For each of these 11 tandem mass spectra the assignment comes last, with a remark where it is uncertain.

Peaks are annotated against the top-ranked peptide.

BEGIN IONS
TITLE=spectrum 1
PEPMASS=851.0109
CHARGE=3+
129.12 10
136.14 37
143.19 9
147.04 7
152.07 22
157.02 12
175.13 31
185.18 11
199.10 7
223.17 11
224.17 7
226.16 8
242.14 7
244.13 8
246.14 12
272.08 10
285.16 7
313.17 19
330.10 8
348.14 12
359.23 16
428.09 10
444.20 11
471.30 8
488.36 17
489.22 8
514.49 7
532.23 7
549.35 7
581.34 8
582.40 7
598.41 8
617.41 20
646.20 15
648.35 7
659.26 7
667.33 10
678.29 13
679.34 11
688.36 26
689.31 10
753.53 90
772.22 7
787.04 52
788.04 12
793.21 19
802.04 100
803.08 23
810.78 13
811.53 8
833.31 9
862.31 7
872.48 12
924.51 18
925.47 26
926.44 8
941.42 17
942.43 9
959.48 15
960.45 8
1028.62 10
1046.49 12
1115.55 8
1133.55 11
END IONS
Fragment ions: 175.13 [y1], 246.14 [y2], 359.23 [y3], 488.36 [y4], 688.36 [y6], 242.14 [b6++], 157.02 [y1-H2O], 471.30 [y4-NH3], 872.48 [y8-H3PO4], 959.48 [y9-H3PO4], 1046.49 [y10-H3PO4], 143.19 [a2], 617.41 [y5 or b13++], 1133.55 [y11-H3PO4 or y22-H2O++], 689.31 [y6 isotope]
Leading candidate: VAPSGAMSDSENSSSSSS(ph)DAEELAR
Assignment confidence: medium, 70%
Alternative assignments: VAPSGAMSDSENSSSSS(ph)SDAEELAR - very low, 15%; VAPSGAMSDSENSSSS(ph)SSDAEELAR - very low, 5%
The site of the modification is ambiguous.

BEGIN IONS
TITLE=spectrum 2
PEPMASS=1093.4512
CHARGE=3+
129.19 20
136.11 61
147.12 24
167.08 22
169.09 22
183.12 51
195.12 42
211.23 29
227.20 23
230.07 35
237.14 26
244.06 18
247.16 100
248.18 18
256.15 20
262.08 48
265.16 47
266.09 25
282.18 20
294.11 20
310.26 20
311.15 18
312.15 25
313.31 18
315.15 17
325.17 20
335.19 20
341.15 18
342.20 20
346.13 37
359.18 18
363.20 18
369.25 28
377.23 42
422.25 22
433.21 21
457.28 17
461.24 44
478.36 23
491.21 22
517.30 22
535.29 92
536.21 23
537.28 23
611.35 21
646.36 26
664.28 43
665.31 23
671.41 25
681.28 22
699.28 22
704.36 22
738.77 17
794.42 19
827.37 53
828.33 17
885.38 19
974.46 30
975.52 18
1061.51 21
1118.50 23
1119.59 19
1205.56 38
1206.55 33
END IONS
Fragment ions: none made
Leading candidate: no peptide assigned

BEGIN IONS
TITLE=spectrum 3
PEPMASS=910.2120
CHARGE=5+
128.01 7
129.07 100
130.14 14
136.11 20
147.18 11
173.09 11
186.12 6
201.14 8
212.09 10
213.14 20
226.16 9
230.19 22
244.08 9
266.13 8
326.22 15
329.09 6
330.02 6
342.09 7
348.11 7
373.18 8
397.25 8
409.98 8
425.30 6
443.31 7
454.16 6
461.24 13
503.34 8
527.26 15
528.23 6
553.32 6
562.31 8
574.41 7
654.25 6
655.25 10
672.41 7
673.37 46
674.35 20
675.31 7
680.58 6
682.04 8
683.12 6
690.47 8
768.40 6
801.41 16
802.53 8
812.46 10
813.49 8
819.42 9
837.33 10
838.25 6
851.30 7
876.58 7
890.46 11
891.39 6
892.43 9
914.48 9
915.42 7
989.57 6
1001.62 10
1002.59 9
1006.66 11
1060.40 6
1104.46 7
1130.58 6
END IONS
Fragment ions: none made
Leading candidate: no reliable match

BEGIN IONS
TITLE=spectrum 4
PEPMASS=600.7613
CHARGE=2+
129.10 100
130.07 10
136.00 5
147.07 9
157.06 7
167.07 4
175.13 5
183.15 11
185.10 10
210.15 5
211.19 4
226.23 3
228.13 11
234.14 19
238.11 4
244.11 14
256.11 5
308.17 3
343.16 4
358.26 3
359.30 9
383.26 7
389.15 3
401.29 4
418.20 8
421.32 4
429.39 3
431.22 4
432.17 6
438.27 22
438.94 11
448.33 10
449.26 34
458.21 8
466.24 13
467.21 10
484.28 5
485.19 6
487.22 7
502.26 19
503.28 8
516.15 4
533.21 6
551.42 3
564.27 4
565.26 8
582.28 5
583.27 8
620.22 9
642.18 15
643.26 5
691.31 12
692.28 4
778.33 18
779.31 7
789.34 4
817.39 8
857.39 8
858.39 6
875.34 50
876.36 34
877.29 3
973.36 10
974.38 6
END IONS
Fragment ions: 147.07 [y1], 234.14 [y2], 516.15 [y4], 789.34 [y7], 438.94 [y8++], 973.36 [y9], 228.13 [b2], 129.10 [y1-H2O], 418.20 [y4-H3PO4], 533.21 [y5-H3PO4], 620.22 [y6-H3PO4], 691.31 [y7-H3PO4], 778.33 [y8-H3PO4], 875.34 [y9-H3PO4], 438.27 [y9-H3PO4++], 210.15 [b2-H2O], 308.17 [b3-NH3], 466.24 [b5-NH3], 692.28 [y7-H3PO4 isotope], 779.31 [y8-H3PO4 isotope]
Leading candidate: KVPSASDS(ph)DSK
Assignment confidence: fairly high, 95%

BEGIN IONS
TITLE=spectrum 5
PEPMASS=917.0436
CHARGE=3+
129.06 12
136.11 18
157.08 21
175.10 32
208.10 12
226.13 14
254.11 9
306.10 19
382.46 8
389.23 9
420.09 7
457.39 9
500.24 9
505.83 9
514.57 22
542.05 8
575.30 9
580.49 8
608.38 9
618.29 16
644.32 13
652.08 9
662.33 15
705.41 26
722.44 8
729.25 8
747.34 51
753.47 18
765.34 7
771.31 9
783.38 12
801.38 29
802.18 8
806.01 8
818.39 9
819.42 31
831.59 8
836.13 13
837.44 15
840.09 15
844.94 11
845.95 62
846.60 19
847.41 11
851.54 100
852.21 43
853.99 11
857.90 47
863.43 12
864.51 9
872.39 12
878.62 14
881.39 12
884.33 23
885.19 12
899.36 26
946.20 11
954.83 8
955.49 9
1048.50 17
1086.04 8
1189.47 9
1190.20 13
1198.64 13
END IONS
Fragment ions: none made
Leading candidate: not identified

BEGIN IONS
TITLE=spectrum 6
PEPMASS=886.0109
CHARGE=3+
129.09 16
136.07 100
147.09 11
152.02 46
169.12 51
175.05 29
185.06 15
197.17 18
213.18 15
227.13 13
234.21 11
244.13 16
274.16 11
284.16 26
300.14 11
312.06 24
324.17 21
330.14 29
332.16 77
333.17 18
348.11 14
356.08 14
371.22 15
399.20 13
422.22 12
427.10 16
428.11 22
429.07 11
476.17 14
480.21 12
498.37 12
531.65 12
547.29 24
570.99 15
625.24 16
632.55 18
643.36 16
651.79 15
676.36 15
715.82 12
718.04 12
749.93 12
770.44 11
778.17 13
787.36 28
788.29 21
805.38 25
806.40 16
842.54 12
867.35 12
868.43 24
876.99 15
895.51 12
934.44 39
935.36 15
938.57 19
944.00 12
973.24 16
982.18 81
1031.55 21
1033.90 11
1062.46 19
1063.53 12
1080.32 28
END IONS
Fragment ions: none made
Leading candidate: unassigned

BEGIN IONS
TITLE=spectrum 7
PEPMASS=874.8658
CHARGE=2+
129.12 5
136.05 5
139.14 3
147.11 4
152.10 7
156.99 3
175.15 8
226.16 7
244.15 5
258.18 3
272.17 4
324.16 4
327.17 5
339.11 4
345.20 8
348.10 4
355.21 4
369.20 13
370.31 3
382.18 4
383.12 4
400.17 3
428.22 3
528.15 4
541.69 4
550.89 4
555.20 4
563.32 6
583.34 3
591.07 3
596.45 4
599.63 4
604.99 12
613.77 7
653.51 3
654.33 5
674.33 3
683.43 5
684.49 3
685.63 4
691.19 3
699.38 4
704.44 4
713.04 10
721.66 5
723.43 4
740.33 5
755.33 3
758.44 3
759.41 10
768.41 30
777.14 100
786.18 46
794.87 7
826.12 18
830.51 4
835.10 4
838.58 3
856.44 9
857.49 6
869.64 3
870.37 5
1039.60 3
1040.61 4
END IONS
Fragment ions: 147.11 [y1], 345.20 [y3], 713.04 [y12++], 324.16 [b2], 327.17 [y3-H2O], 428.22 [y4-H3PO4], 683.43 [y6-H3PO4], 226.16 [b2-H3PO4], 355.21 [b3-H3PO4], 555.20 [b5-H3PO4], 870.37 [b8-H3PO4], 826.12 [p-H3PO4++]
Leading candidate: RS(ph)EAEEGEVRT(ph)PTK
Assignment confidence: fairly high, 90%
Alternative assignments: RS(ph)EAEEGEVRTPT(ph)K - very low, 5%
The site of the modification is ambiguous.

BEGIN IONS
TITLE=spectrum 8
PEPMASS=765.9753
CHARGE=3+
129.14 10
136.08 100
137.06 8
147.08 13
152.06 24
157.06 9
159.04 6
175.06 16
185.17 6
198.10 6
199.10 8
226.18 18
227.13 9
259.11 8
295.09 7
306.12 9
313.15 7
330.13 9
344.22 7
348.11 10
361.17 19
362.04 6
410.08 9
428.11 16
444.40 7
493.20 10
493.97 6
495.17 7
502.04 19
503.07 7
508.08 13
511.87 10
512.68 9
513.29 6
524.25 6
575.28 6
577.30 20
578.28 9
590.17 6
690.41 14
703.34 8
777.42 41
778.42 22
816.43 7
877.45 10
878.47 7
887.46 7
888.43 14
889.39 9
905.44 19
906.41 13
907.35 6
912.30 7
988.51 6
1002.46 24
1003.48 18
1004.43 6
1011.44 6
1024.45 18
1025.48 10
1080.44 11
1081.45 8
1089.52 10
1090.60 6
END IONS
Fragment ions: none made
Leading candidate: no peptide assigned

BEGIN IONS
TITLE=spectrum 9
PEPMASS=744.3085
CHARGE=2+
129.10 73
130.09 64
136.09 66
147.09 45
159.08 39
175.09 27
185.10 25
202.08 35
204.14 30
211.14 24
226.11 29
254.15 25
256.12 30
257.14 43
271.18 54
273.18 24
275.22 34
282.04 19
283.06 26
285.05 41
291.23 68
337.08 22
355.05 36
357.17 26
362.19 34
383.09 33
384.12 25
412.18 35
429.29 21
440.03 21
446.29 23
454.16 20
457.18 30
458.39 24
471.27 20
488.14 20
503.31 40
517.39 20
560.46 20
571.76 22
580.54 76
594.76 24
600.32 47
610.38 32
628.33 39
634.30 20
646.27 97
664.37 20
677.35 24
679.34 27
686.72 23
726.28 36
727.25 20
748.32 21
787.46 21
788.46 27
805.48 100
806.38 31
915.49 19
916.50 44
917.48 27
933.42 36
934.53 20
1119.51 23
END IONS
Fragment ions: 147.09 [y1], 275.22 [y2], 446.29 [y4], 503.31 [y5], 634.30 [y6], 748.32 [y7], 805.48 [y8], 933.42 [y9], 1119.51 [y10], 560.46 [y10++], 202.08 [b2], 129.10 [y1-H2O], 257.14 [y2-H2O], 429.29 [y4-NH3], 915.49 [y9-H2O], 594.76 [y11-H3PO4++], 185.10 [b2-NH3], 271.18 [b3-H3PO4], 457.18 [b4-H3PO4], 159.08 [Imm-W], 806.38 [y8 isotope], 934.53 [y9 isotope]
Leading candidate: SNS(ph)WQGNMGGNKK
Assignment confidence: fairly high, 90%
Alternative assignments: S(ph)NSWQGNMGGNKK - very low, 5%
The site of the modification is ambiguous.

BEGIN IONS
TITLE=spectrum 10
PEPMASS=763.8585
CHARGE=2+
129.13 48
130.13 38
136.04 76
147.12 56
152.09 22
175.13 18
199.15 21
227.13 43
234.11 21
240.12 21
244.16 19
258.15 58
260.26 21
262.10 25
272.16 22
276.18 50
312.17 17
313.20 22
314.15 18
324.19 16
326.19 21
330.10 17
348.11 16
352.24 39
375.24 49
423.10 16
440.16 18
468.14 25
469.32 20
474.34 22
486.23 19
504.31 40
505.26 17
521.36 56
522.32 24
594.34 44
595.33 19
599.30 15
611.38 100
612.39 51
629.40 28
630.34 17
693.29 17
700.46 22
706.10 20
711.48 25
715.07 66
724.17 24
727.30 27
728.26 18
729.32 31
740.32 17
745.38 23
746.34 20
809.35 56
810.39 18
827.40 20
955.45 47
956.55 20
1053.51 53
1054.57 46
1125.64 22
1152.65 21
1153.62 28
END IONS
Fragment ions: 147.12 [y1], 276.18 [y2], 375.24 [y3], 474.34 [y4], 700.46 [y6], 244.16 [b2], 740.32 [b6], 827.40 [b7], 1053.51 [b9], 1152.65 [b10], 227.13 [b2-NH3], 313.20 [b3-H3PO4], 729.32 [b7-H3PO4], 809.35 [b7-H2O], 955.45 [b9-H3PO4], 1153.62 [b11-H3PO4], 129.13 [a1], 599.30 [a5], 715.07 [p-H3PO4++], 810.39 [b7-H2O isotope], 956.55 [b9-H3PO4 isotope]
Leading candidate: RSS(ph)SELSPEVVEK
Assignment confidence: low, 50%
Alternative assignments: RSSS(ph)ELSPEVVEK - very low, 35%; RS(ph)SSELSPEVVEK - very low, 10%
The site of the modification is ambiguous.

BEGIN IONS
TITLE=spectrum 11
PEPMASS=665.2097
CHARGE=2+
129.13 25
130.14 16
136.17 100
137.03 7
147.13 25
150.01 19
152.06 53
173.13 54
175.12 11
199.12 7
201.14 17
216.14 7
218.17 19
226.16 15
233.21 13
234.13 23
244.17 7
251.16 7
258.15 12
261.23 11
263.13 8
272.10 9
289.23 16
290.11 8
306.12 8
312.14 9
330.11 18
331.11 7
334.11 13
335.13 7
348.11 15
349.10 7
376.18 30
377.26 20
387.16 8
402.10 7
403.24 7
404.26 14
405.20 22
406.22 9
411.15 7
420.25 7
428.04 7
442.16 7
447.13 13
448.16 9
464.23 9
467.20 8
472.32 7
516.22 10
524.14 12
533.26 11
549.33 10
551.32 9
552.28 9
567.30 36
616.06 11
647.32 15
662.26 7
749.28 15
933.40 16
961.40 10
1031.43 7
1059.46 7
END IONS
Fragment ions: 147.13 [y1], 234.13 [y2], 464.23 [y4], 551.32 [y5], 201.14 [b2], 129.13 [y1-H2O], 216.14 [y2-H2O], 447.13 [y4-NH3], 533.26 [y5-H2O], 662.26 [y6-H2O], 749.28 [y7-H3PO4], 1031.43 [y9-H3PO4], 516.22 [y9-H3PO4++], 552.28 [b5-H3PO4], 173.13 [a2]
Leading candidate: SLS(ph)DS(ph)ESDDSK
Assignment confidence: medium, 70%
Alternative assignments: SLS(ph)DSES(ph)DDSK - very low, 20%; SLSDS(ph)ES(ph)DDSK - very low, 5%
The site of the modification is ambiguous.

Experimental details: The biological source of the sample is Mus musculus. Spectra were acquired on Orbitrap Fusion Lumos. MS2 resolution: low (0.5 m/z tolerance).